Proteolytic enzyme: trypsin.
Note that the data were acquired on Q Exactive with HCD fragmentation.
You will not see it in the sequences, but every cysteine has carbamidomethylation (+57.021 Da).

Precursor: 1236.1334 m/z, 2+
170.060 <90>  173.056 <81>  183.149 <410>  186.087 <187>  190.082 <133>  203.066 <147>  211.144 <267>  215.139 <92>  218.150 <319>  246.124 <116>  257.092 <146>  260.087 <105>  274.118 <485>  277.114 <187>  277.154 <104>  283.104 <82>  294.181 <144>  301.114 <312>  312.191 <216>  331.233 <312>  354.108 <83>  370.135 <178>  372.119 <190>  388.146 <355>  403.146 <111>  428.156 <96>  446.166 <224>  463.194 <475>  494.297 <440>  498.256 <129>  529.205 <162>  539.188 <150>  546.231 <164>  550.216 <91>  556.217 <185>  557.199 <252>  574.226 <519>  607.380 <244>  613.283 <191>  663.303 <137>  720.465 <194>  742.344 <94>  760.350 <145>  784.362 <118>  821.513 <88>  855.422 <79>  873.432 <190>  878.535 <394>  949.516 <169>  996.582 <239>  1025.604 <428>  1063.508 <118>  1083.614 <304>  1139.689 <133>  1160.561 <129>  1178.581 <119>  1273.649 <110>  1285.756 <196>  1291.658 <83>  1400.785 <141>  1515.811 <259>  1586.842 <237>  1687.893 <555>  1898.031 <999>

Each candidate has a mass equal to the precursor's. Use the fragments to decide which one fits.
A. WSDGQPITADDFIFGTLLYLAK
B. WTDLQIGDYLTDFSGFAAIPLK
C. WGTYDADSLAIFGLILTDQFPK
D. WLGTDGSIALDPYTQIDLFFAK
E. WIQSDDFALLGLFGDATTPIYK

The answer is A. Matched b and y ion counts: 19 for A, 0 for B, 0 for C, 1 for D and 0 for E.

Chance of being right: 99%
Ions assigned: {"173.056": "int(DG)", "183.149": "int(PI-CO)", "186.087": "int(GQ)", "203.066": "int(SD)", "211.144": "int(PI)", "215.139": "int(IT)", "218.150": "y2", "246.124": "a2", "260.087": "int(SDG)", "274.118": "b2", "277.154": "int(LY)", "294.181": "int(PIT-H2O)", "301.114": "int(DGQ)", "312.191": "int(PIT)", "331.233": "y3", "388.146": "int(SDGQ)", "403.146": "int(TADD)", "428.156": "b4-H2O", "446.166": "b4", "494.297": "y4", "498.256": "int(PITAD)", "546.231": "a5", "556.217": "b5-H2O", "557.199": "b5-NH3", "574.226": "b5", "607.380": "y5", "613.283": "int(PITADD)", "720.465": "y6", "784.362": "b7", "821.513": "y7", "878.535": "y8", "949.516": "y17++", "1025.604": "y9", "1285.756": "y11", "1400.785": "y12", "1515.811": "y13", "1586.842": "y14", "1687.893": "y15", "1898.031": "y17"}